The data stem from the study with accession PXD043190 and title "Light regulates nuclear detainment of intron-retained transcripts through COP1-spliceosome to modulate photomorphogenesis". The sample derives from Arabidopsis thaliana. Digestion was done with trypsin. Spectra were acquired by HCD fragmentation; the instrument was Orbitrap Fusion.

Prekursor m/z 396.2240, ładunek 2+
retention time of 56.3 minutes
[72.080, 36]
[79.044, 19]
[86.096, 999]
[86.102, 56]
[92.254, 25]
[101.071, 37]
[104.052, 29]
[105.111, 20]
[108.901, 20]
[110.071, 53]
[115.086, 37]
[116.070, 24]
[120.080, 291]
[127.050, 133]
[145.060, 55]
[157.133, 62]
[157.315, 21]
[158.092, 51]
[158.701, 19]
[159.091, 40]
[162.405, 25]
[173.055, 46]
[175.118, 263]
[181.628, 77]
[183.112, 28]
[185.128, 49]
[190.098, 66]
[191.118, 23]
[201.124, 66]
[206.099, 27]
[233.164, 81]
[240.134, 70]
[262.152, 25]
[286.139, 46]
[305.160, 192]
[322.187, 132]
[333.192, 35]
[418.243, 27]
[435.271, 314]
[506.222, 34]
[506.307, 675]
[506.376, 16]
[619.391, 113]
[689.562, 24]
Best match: GDIAIFR
Match confidence: highly likely, 95%
Formula: C36H58N10O10; Error: -0.4 ppm; Matched intensity: 74%; Cleavages seen: 5 of 6; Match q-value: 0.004; Taxon: Arabidopsis thaliana; Residues whose order the peaks leave open: G1-D2
Interpreted peaks: 86.096 immonium L/I; 120.080 immonium F; 145.060 a2; 157.133 int(IA-CO); 158.092 y1-NH3; 173.055 b2; 175.118 y1; 185.128 int(IA); 286.139 b3; 305.160 y2-NH3; 322.187 y2; 418.243 y3-NH3; 435.271 y3; 506.307 y4; 619.391 y5